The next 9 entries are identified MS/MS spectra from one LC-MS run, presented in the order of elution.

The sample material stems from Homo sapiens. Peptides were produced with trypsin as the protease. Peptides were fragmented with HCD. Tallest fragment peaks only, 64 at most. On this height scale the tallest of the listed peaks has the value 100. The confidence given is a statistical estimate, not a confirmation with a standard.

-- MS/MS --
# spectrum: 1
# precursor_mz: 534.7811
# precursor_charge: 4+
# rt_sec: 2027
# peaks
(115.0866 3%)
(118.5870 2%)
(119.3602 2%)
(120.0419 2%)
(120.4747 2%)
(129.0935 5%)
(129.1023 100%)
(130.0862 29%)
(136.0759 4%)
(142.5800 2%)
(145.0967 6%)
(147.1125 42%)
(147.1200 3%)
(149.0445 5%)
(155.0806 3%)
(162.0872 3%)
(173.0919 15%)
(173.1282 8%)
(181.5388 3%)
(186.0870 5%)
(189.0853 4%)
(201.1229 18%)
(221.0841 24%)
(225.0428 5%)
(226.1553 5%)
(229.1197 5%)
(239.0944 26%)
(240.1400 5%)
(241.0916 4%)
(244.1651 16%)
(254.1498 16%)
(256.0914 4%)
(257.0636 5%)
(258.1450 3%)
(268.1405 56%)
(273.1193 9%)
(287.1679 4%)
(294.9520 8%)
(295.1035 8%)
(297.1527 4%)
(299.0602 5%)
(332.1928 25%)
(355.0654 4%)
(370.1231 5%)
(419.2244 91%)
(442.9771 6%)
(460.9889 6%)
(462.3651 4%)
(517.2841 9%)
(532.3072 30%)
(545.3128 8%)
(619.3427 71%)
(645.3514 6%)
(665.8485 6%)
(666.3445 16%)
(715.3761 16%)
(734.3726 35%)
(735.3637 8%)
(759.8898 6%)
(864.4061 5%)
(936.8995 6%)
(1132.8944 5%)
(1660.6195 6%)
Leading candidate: (-17.03)-QRPPLERTKPSEDSLSGQK, probability 0.90
Matched intensity: 63%
Precursor neutral mass: 2135.095 Da
Stretches of unproven order: Q1-R2, P3-K9, P10-E12, G17-Q18
Interpreted peaks: 147.1125 y1, 332.1928 y3, 419.2244 y4, 532.3072 y5, 619.3427 y6, 734.3726 y7, 268.1405 b2, 545.3128 b9²⁺, 129.1023 y1-H2O, 130.0862 y1-NH3, 258.1450 y2-NH3, 173.1282 int SL-CO, 186.0870 int GQ, 201.1229 int SL, 226.1553 int KP, 273.1193 int SGQ

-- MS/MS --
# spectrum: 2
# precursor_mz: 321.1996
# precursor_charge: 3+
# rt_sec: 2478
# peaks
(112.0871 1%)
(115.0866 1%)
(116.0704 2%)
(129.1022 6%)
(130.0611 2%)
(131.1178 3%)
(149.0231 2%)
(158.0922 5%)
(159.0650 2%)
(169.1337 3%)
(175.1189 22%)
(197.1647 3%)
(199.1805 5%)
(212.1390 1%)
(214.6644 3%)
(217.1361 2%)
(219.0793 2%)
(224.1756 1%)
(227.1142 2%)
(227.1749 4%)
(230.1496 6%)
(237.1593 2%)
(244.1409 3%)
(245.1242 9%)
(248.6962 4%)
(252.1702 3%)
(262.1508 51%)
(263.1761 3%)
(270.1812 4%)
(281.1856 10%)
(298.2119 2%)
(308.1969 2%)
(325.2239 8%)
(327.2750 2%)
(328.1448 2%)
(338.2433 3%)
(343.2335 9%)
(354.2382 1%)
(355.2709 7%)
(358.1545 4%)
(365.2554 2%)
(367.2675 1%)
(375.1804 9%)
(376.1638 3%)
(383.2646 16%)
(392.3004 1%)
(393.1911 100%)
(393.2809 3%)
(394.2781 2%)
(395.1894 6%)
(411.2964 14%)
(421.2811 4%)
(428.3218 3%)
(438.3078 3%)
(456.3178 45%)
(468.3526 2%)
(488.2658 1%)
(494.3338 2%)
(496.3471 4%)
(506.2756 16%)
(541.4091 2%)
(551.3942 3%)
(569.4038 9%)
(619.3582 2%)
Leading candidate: TKLLLMSR, probability 0.99
Matched intensity: 72%
Precursor neutral mass: 960.577 Da
Stretches of unproven order: T1-K2
Interpreted peaks: 175.1189 y1, 262.1508 y2, 393.1911 y3, 506.2756 y4, 619.3582 y5, 230.1496 b2, 343.2335 b3, 456.3178 b4, 569.4038 b5, 158.0922 y1-NH3, 244.1409 y2-H2O, 245.1242 y2-NH3, 375.1804 y3-H2O, 376.1638 y3-NH3, 488.2658 y4-H2O, 212.1390 b2-H2O, 325.2239 b3-H2O, 438.3078 b4-H2O, 551.3942 b5-H2O, 428.3218 a4, 541.4091 a5, 199.1805 int LL-CO, 219.0793 int MS, 227.1749 int LL, 355.2709 int KLL, 468.3526 int KLLL, 112.0871 imm. R-NH3

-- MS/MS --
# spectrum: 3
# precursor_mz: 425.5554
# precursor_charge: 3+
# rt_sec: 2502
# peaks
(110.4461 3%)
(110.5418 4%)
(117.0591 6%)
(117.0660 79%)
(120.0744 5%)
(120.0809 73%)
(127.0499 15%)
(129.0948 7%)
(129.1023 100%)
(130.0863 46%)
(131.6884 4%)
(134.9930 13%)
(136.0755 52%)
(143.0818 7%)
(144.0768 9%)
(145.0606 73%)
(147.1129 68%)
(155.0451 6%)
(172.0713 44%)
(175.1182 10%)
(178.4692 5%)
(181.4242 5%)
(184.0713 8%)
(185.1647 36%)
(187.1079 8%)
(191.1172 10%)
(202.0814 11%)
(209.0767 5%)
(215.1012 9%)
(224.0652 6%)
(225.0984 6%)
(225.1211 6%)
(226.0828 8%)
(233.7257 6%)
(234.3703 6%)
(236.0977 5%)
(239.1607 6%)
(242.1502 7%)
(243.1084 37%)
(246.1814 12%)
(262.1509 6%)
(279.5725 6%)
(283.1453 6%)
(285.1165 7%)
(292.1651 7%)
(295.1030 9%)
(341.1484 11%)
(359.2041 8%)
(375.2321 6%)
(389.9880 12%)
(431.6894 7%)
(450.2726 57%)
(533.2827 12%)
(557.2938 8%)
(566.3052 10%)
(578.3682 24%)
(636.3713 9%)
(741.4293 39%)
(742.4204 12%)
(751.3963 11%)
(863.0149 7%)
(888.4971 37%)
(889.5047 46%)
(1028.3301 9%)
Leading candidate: GSNGAFYKGFVK, probability 0.99
Matched intensity: 67%
Precursor neutral mass: 1273.644 Da
Stretches of unproven order: G1-S2, N3-A5, G9-F10
Interpreted peaks: 147.1129 y1, 246.1814 y2, 450.2726 y4, 578.3682 y5, 741.4293 y6, 888.4971 y7, 145.0606 b2, 129.1023 y1-H2O, 130.0863 y1-NH3, 557.2938 y10-NH3²⁺, 127.0499 b2-H2O, 117.0660 a2, 144.0768 int NG-CO, 172.0713 int NG, 184.0713 int SN-H2O, 202.0814 int SN, 243.1084 int NGA, 292.1651 int YK, 120.0809 imm. F, 136.0755 imm. Y

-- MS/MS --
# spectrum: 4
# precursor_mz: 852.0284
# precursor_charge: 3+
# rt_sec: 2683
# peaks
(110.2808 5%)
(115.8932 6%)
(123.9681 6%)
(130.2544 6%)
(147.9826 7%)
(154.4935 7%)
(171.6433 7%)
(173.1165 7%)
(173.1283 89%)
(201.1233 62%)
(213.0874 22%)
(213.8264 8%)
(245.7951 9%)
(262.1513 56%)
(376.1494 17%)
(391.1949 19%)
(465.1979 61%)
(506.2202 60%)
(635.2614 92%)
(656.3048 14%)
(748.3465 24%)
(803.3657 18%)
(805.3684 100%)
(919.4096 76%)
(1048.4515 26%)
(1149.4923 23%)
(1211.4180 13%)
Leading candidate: TVMDGGLESDGPNMTENGLEDESR via the M+1 peak, probability 0.90
Matched intensity: 78%
Precursor neutral mass: 2553.063 Da (M+1 peak)
Stretches of unproven order: T1-V2, M3-E8, S9-M14, S23-R24
Interpreted peaks: 262.1513 y2, 391.1949 y3, 506.2202 y4, 635.2614 y5, 748.3465 y6, 805.3684 y7, 919.4096 y8, 1048.4515 y9, 1149.4923 y10, 201.1233 b2, 803.3657 b8, 656.3048 b7-H2O, 173.1283 a2

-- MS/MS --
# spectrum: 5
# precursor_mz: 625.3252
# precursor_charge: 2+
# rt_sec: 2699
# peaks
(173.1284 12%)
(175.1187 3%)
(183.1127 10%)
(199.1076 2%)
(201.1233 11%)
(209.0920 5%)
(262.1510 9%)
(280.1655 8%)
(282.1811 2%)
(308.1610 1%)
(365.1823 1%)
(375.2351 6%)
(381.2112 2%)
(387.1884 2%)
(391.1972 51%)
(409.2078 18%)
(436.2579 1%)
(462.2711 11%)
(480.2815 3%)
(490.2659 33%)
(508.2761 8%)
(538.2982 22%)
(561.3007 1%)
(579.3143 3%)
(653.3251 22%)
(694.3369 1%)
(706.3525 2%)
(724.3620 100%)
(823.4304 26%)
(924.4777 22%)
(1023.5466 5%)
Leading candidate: Q(+0.98)PVTVADYISR, probability 0.99
Matched intensity: 72%
Precursor neutral mass: 1248.636 Da
Stretches of unproven order: Q1-P2
Interpreted peaks: 175.1187 y1, 262.1510 y2, 375.2351 y3, 538.2982 y4, 653.3251 y5, 724.3620 y6, 823.4304 y7, 924.4777 y8, 1023.5466 y9, 706.3525 y6-H2O, 209.0920 b2-H2O, 308.1610 b3-H2O, 409.2078 b4-H2O, 508.2761 b5-H2O, 579.3143 b6-H2O, 694.3369 b7-H2O, 199.1076 a2, 173.1284 int VT-CO, 183.1127 int VT-H2O, 201.1233 int VT, 387.1884 int TVAD

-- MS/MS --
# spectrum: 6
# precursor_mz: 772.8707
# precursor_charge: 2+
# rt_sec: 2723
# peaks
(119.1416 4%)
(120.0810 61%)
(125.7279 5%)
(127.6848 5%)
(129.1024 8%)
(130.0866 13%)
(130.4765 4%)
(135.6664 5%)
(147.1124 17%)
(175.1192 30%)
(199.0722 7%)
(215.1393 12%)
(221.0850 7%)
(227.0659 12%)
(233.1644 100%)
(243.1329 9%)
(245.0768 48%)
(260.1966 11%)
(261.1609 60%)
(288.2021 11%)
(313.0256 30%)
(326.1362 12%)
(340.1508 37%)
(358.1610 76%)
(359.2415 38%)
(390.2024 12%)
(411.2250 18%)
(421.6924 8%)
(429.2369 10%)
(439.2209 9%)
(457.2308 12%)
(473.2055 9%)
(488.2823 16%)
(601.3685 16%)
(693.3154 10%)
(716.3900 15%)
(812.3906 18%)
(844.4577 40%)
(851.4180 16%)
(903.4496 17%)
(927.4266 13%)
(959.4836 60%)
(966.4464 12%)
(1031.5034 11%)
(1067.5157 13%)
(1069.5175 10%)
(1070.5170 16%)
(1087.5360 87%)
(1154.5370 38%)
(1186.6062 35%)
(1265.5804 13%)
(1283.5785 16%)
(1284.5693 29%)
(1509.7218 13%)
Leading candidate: EDLVQDQDLEAIR via the M+1 peak, probability 0.90
Matched intensity: 49%
Precursor neutral mass: 1543.727 Da (M+1 peak)
Stretches of unproven order: E1-D2
Interpreted peaks: 175.1192 y1, 288.2021 y2, 359.2415 y3, 488.2823 y4, 601.3685 y5, 716.3900 y6, 844.4577 y7, 959.4836 y8, 1087.5360 y9, 1186.6062 y10, 245.0768 b2, 358.1610 b3, 457.2308 b4, 1069.5175 y9-H2O, 1070.5170 y9-NH3, 227.0659 b2-H2O, 340.1508 b3-H2O, 439.2209 b4-H2O, 429.2369 a4, 215.1393 int LE-CO, 243.1329 int LE

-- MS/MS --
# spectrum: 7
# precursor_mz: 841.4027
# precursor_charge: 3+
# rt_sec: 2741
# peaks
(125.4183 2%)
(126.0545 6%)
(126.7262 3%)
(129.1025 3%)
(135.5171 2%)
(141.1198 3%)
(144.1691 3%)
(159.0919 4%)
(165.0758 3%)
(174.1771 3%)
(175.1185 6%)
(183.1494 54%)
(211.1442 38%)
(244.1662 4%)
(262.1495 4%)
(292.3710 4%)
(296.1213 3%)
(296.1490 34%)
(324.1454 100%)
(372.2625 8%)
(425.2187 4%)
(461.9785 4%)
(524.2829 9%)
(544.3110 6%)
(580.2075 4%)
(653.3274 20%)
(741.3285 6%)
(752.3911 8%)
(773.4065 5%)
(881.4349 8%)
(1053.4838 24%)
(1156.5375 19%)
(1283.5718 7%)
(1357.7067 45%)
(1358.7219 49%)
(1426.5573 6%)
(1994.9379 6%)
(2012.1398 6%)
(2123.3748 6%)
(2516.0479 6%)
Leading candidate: LPPPADYN(+0.98)KEITEGDEVEVYSR, probability 0.90
Matched intensity: 38%
Precursor neutral mass: 2521.186 Da
Stretches of unproven order: L1-P2, P3-I11, T12-E13, G14-D15
Interpreted peaks: 175.1185 y1, 262.1495 y2, 425.2187 y3, 524.2829 y4, 653.3274 y5, 752.3911 y6, 881.4349 y7, 1053.4838 y9, 1283.5718 y11, 1156.5375 y20²⁺, 211.1442 b2, 183.1494 a2

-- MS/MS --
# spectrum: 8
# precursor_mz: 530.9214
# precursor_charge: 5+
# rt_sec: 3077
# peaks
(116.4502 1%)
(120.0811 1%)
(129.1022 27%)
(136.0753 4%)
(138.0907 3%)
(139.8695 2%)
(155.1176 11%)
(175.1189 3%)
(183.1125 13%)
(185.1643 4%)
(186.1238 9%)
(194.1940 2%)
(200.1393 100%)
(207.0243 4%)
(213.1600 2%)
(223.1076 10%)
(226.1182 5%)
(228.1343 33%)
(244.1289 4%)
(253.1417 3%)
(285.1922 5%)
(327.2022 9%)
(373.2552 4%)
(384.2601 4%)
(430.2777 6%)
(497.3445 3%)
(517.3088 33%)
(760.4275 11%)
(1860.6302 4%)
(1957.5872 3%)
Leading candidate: NLVGKVIGKNGKVIQEIVDKSGVVR via the M+1 peak, probability 0.90
Matched intensity: 71%
Precursor neutral mass: 2649.571 Da (M+1 peak)
Stretches of unproven order: N1-L2, G4-V18, D19-K20
Interpreted peaks: 175.1189 y1, 373.2552 y3, 430.2777 y4, 517.3088 y5, 760.4275 y7, 228.1343 b2, 327.2022 b3, 200.1393 a2, 185.1643 int LV-CO, 186.1238 int GK, 213.1600 int LV, 244.1289 int DK, 285.1922 int VGK, 384.2601 int VGKV

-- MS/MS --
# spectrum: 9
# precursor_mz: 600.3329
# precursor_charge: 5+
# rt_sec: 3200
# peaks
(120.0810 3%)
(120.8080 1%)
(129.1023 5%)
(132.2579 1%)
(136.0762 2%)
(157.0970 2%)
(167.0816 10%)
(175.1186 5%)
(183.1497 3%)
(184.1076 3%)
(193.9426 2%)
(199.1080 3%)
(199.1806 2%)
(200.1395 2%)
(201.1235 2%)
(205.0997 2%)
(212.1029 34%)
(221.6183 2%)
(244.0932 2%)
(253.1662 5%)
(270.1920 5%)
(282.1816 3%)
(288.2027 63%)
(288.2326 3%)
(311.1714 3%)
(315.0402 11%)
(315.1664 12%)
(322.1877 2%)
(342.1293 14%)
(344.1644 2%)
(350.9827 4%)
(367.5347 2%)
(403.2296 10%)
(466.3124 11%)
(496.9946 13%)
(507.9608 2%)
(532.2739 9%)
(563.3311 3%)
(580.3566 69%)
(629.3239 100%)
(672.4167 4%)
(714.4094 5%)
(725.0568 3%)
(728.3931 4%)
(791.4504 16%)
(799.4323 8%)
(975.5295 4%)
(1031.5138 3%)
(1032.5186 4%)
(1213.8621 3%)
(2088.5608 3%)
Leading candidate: LRPVNPNPLATKGSFFKVTMAVPEDLR, probability 0.90
Matched intensity: 81%
Precursor neutral mass: 2996.628 Da
Stretches of unproven order: L1-R2, P3-V4, P6-N7, P8-V18, T19-M20
Interpreted peaks: 175.1186 y1, 288.2027 y2, 403.2296 y3, 532.2739 y4, 629.3239 y5, 315.1664 y5²⁺, 728.3931 y6, 799.4323 y7, 1031.5138 y9, 270.1920 b2, 466.3124 b4, 580.3566 b5, 791.4504 b7, 253.1662 b2-NH3, 563.3311 b5-NH3, 714.4094 b14-H2O²⁺, 184.1076 int NP-CO, 201.1235 int VT, 212.1029 int NP, 282.1816 int PLA, 311.1714 int PVN, 342.1293 int PED, 120.0810 imm. F, 1032.5186 y9 13C